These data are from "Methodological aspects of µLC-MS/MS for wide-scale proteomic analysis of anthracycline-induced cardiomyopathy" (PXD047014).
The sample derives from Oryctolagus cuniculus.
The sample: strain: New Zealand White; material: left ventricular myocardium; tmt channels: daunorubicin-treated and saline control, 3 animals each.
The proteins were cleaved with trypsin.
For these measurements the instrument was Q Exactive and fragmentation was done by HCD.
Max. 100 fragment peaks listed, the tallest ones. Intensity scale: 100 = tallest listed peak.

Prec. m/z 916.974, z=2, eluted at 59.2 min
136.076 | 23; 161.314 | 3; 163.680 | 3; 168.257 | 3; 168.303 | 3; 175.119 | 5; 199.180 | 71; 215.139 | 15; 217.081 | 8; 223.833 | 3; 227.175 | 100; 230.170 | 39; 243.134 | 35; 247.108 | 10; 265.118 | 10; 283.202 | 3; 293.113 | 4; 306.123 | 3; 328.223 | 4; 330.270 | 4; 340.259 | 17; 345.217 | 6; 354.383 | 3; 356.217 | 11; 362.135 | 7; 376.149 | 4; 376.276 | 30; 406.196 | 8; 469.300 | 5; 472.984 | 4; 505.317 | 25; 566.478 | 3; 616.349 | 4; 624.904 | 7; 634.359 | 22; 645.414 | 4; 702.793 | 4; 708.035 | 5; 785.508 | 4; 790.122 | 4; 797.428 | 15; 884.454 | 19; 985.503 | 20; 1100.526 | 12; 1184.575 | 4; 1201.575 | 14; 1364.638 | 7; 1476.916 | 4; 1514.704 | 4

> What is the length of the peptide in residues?
Peptide length = 13 residues.

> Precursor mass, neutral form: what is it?
A neutral mass of 1831.933 Da follows from (m/z − 1.00728) × 2.

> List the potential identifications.
LLLEYTDTSYEEK[TMT6plex]
Estimated confidence: very high, 99%

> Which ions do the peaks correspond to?
imm(Y) = 136.076; a2 = 199.180; int(LE-28) = 215.139; int(TD) = 217.081; b2 = 227.175; cleaved tag = 230.170; int(LE) = 243.134; int(YT-18) = 247.108; int(YT) = 265.118; int(EY) = 293.113; b3 = 340.259; int(LLE) = 356.217; y1 = 376.276; int(LEY) = 406.196; b4 = 469.300; y2 = 505.317; y3-18 = 616.349; y3 = 634.359; y4 = 797.428; y5 = 884.454; y6 = 985.503; y7 = 1100.526; y8 = 1201.575; y9 = 1364.638

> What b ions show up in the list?
b2, b3 and b4.

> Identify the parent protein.
Glutathione S-transferase (GSTM2, A0A5F9CW80), residues 19 to 31 (shared; other genes: 1).

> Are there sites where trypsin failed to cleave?
None.